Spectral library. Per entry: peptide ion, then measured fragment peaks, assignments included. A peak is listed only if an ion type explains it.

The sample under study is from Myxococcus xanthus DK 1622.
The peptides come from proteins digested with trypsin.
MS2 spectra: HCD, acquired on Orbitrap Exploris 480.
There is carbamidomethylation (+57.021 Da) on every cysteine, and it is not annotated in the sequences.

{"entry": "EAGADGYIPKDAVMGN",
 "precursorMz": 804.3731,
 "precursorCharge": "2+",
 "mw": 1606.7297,
 "mz": [258.109, 304.095, 311.134, 321.122, 412.219, 426.163, 483.184, 511.285, 642.327, 646.249, 664.256, 759.337, 777.341, 813.400, 814.376, 831.401, 944.488, 1107.538, 1164.562, 1170.553, 1188.556, 1279.597, 1287.630, 1407.652],
 "I": [123, 50, 100, 248, 59, 97, 193, 350, 454, 151, 220, 134, 225, 63, 126, 999, 285, 48, 172, 77, 83, 196, 263, 54],
 "ion": ["b3", "y3-NH3", "b4-H2O", "y3", "int(PKDA)", "b5-H2O", "b6-H2O", "int(PKDAV)", "int(PKDAVM)", "b7-H2O", "b7", "b8-H2O", "b8", "y8-H2O", "y8-NH3", "y8", "y9", "y10", "y11", "b12-H2O", "b12", "y12", "b13", "y14"]}
Confidence: confident

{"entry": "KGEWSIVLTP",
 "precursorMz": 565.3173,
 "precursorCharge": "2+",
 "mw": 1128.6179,
 "mz": [312.191, 314.207, 315.165, 400.720, 501.242, 507.785, 556.312, 588.278, 673.363, 683.355, 701.358, 772.435, 800.431, 885.520, 895.503, 913.516, 944.507, 986.574, 1014.565],
 "I": [165, 44, 45, 91, 43, 188, 440, 95, 78, 80, 469, 96, 999, 95, 70, 863, 72, 70, 538],
 "ion": ["y3-H2O", "int(VLT)", "b3", "b7(2+)", "b4", "b9(2+)", "parent-H2O(2+)", "b5", "a6", "b6-H2O", "b6", "a7", "b7", "a8", "b8-H2O", "b8", "y8", "a9", "b9"]}
Confidence: confident

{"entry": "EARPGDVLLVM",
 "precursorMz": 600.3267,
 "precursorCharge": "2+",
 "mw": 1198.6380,
 "mz": [270.111, 357.185, 363.184, 419.725, 476.268, 626.292, 707.352, 725.358, 810.446, 820.428, 838.442, 923.529, 951.527, 1022.603, 1050.598],
 "I": [24, 36, 59, 165, 176, 132, 26, 330, 56, 46, 870, 242, 999, 51, 138],
 "ion": ["int(PGD)", "b3", "b7(2+)", "b8(2+)", "b9(2+)", "b6", "b7-H2O", "b7", "a8", "b8-H2O", "b8", "a9", "b9", "a10", "b10"]}
Confidence: confident